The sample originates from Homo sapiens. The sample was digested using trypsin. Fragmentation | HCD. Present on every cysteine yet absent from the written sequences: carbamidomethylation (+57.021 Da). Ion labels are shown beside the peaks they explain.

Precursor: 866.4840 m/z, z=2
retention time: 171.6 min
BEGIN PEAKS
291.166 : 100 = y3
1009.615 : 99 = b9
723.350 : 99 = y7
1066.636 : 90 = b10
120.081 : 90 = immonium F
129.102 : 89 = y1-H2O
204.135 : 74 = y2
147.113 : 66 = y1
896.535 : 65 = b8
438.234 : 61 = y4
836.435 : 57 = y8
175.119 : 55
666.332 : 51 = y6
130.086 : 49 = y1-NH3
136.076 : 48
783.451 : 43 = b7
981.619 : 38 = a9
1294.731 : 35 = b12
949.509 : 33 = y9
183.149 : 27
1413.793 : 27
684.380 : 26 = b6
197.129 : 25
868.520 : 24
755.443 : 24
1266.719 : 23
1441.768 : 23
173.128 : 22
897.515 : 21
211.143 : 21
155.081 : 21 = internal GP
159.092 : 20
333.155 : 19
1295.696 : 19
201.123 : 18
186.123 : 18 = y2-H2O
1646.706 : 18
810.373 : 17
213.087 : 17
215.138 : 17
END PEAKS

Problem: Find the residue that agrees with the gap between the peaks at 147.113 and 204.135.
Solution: The observed gap, 57.022, agrees with the residue mass of glycine (G), 57.021.

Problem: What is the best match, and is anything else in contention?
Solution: TRGQIQVILGPMFSGK
How sure: 99%
Also possible: none in contention

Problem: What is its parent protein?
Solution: Thymidine kinase, cytosolic (TK1, P04183), residues 17 to 32.